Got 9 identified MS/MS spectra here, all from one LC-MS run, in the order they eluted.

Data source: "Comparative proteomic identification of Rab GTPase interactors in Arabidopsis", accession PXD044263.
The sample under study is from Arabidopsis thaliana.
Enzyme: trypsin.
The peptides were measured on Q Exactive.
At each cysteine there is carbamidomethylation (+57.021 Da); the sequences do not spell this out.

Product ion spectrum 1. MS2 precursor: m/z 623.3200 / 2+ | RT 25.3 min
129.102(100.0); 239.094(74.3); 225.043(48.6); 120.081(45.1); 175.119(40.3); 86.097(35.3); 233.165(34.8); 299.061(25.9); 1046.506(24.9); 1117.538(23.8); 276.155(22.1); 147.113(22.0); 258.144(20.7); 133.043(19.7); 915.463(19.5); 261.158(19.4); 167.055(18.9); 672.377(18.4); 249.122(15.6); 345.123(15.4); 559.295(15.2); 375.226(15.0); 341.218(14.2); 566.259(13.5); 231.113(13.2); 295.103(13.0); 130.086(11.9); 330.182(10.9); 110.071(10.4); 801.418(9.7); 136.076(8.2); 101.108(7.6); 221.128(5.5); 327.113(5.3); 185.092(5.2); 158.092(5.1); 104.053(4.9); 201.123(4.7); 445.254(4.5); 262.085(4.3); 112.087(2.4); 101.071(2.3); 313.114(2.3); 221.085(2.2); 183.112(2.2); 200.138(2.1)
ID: KAMNEINAAQR - 99%
Mods: none | Calculated monoisotopic mass: 1244.6296 Da | Source protein: Hypersensitive-induced response protein 4 (HIR4, Q9FHM7)
Assignments:
86.097: L/I immonium
101.071: Q immonium
101.108: a1
104.053: M immonium
112.087: R-NH3 immonium
158.092: y1-NH3
175.119: y1
183.112: b2-NH3
200.138: b2
445.254: y4
559.295: y5
672.377: y6
801.418: y7
915.463: y8
1046.506: y9
1117.538: y10

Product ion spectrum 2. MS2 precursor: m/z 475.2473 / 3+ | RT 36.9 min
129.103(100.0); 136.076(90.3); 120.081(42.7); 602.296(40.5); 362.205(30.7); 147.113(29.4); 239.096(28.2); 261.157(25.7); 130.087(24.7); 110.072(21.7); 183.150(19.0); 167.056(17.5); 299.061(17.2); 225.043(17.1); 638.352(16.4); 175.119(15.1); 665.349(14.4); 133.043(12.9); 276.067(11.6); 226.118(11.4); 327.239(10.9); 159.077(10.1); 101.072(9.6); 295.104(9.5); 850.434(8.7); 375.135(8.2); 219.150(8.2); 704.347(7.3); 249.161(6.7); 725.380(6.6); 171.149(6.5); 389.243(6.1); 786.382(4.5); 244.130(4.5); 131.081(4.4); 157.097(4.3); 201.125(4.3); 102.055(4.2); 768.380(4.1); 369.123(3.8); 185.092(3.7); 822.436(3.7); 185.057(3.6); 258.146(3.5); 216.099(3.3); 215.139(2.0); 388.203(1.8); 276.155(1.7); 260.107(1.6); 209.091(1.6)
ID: KVVCDPSYLTNK - 99%
Mods: only the fixed ones | Calculated monoisotopic mass: 1422.7177 Da
Assignments:
129.103: y1-H2O
130.087: y1-NH3
131.081: y2^2
133.043: C(cam) immonium
136.076: Y immonium
147.113: y1
244.130: y2-NH3
261.157: y2
327.239: b3
362.205: y3
375.135: int(VCD)
602.296: b5
638.352: y5
725.380: y6
786.382: b7
822.436: y7

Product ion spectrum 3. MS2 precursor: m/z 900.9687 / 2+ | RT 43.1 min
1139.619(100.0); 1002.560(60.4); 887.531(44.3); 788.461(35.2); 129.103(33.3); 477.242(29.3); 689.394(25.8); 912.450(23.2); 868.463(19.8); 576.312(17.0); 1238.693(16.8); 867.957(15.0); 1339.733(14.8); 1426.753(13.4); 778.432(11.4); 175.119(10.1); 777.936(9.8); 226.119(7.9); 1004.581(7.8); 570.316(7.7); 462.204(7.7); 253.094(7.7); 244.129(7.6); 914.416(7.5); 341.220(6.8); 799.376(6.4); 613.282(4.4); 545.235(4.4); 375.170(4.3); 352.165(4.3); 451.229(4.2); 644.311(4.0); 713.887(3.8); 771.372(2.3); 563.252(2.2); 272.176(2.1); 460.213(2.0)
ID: MDKSTVHDVVLVGGSTR - 99%
Mods: none | Calculated monoisotopic mass: 1799.9200 Da
Assignments:
175.119: y1
244.129: int(DK)
253.094: int(HD)
352.165: int(VHD)
375.170: b3
451.229: int(VHDV)
460.213: y5-NH3
462.204: b4
477.242: y5
545.235: b5-H2O
563.252: b5
570.316: y11^2
576.312: y6
644.311: b6-H2O
689.394: y7
713.887: y14^2
777.936: y15^2
778.432: y15^2 iso1
788.461: y8
799.376: b7
887.531: y9
914.416: b8
1002.560: y10
1139.619: y11
1238.693: y12
1339.733: y13
1426.753: y14

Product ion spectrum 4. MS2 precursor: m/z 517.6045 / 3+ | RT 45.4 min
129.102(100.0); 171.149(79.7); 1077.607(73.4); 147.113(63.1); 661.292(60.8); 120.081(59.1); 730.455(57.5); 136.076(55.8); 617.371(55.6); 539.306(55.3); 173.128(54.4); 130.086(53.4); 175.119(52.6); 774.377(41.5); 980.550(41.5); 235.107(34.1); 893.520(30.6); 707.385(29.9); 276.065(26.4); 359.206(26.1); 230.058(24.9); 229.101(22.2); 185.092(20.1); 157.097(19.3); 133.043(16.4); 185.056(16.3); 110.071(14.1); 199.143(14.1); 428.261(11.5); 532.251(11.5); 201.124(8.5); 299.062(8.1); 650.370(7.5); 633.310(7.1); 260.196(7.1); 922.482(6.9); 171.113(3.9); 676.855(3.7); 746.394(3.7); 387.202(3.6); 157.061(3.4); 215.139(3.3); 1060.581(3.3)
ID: VVCDPSYLTNKVR - 99%
Mods: only the fixed ones | Calculated monoisotopic mass: 1549.7923 Da
Assignments:
133.043: C(cam) immonium
136.076: Y immonium
157.097: int(PS-CO)
171.149: a2
175.119: y1
185.092: int(PS)
199.143: b2
215.139: int(LT)
276.065: int(CD)
539.306: y9^2
617.371: y5
730.455: y6
893.520: y7
980.550: y8
1060.581: y9-NH3
1077.607: y9

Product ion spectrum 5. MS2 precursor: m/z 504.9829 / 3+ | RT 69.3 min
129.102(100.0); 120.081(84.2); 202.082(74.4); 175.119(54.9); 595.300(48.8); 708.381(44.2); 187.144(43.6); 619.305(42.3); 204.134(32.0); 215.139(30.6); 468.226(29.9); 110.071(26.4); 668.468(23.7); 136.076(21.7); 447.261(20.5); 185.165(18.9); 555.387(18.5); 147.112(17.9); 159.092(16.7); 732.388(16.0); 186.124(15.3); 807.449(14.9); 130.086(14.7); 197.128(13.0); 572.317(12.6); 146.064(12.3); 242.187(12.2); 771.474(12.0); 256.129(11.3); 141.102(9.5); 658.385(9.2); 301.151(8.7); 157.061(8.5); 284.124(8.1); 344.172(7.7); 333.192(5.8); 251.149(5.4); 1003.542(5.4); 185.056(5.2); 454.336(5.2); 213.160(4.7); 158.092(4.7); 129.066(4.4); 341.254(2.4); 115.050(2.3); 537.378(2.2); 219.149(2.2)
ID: TLLKVIILGDSGVGK - 99%
Mods: none | Calculated monoisotopic mass: 1511.9287 Da
Assignments:
129.102: y1-H2O
130.086: y1-NH3
147.112: y1
186.124: y2-H2O
187.144: a2
197.128: b2-H2O
204.134: y2
215.139: b2
301.151: y7-H2O^2
341.254: int(LKV)
447.261: y5
454.336: int(LLKV)
537.378: b5-H2O
555.387: b5
619.305: y7
668.468: b6
732.388: y8

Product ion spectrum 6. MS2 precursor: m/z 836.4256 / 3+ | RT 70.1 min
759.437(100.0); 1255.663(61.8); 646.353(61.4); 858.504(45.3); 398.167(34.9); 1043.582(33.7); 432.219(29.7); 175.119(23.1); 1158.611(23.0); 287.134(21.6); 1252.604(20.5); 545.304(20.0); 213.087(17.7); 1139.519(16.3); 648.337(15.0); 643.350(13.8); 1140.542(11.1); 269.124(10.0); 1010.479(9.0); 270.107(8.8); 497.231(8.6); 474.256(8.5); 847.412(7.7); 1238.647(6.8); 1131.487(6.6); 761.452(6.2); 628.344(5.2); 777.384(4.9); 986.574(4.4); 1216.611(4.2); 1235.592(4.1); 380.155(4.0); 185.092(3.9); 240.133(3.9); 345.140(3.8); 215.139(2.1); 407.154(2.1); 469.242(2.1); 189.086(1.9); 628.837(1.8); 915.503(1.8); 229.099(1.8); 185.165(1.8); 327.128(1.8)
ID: TSSSIEKNYELPDGQVITIGAER - 99%
Mods: none | Calculated monoisotopic mass: 2506.2551 Da
Assignments:
175.119: y1
185.092: int(PD-CO)
189.086: b2
213.087: int(PD)
215.139: int(IT)
270.107: int(PDG)
287.134: y2-NH3
345.140: b4-H2O
398.167: int(PDGQ)
407.154: int(NYE)
432.219: y4
497.231: b9-NH3^2
545.304: y5
646.353: y6
759.437: y7
847.412: b8
858.504: y8
1010.479: b9
1043.582: y10
1139.519: b10
1158.611: y11
1238.647: y12-NH3
1252.604: b11
1255.663: y12

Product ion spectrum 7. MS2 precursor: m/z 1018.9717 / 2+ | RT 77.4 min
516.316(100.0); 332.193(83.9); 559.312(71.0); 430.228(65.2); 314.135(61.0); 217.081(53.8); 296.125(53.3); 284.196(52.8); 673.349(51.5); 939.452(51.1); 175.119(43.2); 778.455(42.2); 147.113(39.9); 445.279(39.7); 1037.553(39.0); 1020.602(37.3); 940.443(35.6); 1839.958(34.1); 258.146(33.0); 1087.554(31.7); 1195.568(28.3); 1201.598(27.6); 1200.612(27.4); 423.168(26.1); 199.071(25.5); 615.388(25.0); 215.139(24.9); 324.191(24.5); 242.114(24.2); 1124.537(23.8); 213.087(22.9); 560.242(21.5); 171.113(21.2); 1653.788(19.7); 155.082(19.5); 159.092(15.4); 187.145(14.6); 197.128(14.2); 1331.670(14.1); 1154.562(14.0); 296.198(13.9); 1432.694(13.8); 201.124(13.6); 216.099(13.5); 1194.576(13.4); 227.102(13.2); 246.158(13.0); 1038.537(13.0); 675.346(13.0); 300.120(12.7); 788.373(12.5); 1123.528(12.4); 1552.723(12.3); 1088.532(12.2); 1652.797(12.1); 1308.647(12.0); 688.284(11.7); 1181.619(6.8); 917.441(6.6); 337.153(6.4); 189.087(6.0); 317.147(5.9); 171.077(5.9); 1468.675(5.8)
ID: ATSESETMYCVYVAIGQK - 99%
Mods: only the fixed ones | Calculated monoisotopic mass: 2035.9231 Da
Assignments:
147.113: y1
155.082: b2-H2O
242.114: b3-H2O
258.146: y2-NH3
284.196: int(VAI)
332.193: y3
423.168: int(YCV)
445.279: y4
516.316: y5
615.388: y6
688.284: b7-H2O
778.455: y7
1037.553: y9
1200.612: y10
1331.670: y11
1432.694: y12

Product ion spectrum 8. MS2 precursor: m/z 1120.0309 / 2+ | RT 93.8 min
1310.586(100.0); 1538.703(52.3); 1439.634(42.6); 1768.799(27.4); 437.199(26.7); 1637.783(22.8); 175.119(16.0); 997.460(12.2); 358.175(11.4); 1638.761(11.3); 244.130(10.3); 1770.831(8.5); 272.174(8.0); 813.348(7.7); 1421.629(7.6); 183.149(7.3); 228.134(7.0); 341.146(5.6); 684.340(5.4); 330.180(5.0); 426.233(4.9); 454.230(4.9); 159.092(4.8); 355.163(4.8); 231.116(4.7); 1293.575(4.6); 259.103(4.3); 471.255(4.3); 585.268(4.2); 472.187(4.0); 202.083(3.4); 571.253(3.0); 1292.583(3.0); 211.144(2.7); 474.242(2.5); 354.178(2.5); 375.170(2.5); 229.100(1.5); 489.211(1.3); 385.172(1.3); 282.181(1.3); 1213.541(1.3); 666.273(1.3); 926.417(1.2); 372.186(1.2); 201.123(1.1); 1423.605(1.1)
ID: LNSGVMVVEPSEALFNDMMR - 99%
Mods: none | Calculated monoisotopic mass: 2238.0483 Da
Assignments:
175.119: y1
202.083: int(NS)
228.134: b2
231.116: int(VM)
244.130: int(SGV)
259.103: int(NSG)
354.178: b4-H2O
355.163: b4-NH3
358.175: int(NSGV)
372.186: b4
375.170: int(SGVM)
385.172: int(PSEA)
437.199: y3
454.230: b5-NH3
471.255: b5
585.268: b6-NH3
666.273: y5
684.340: b7-NH3
813.348: y6
926.417: y7
997.460: y8
1213.541: y10
1292.583: y11-H2O
1293.575: y11-NH3
1310.586: y11
1421.629: y12-H2O
1439.634: y12
1538.703: y13
1637.783: y14
1768.799: y15

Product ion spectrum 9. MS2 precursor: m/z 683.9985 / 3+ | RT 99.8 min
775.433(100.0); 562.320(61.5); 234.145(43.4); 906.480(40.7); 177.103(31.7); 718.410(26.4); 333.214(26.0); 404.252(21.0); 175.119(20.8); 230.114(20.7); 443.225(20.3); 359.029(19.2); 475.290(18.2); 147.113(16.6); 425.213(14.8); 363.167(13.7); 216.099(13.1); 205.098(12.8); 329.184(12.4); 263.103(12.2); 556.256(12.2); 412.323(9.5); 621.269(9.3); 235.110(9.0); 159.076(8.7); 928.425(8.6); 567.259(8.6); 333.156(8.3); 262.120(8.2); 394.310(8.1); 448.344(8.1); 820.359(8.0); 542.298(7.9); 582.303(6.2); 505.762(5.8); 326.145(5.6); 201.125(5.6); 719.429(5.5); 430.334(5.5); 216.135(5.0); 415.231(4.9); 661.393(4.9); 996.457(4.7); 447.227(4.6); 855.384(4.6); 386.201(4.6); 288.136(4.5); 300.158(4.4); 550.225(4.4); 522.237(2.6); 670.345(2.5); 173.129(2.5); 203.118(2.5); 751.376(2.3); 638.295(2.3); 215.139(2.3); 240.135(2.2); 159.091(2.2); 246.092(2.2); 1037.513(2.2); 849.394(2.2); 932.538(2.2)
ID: GFTNFAIDFMMGGVSAAVSK - 99%
Mods: none | Calculated monoisotopic mass: 2048.9700 Da
Assignments:
147.113: y1
159.076: int(SA)
177.103: a2
205.098: b2
216.099: int(TN)
216.135: y2-H2O
230.114: int(SAA)
234.145: y2
235.110: int(DF-CO)
246.092: int(MGG)
262.120: int(NF)
263.103: int(DF)
288.136: b3-H2O
300.158: int(AID)
329.184: int(VSAA)
333.156: int(NFA)
333.214: y3
363.167: int(FTN)
404.252: y4
447.227: int(FAID)
475.290: y5
550.225: b5-NH3
562.320: y6
567.259: b5
621.269: b6-NH3
638.295: b6
661.393: y7
718.410: y8
751.376: b7
775.433: y9
906.480: y10
996.457: b9-NH3
1037.513: y11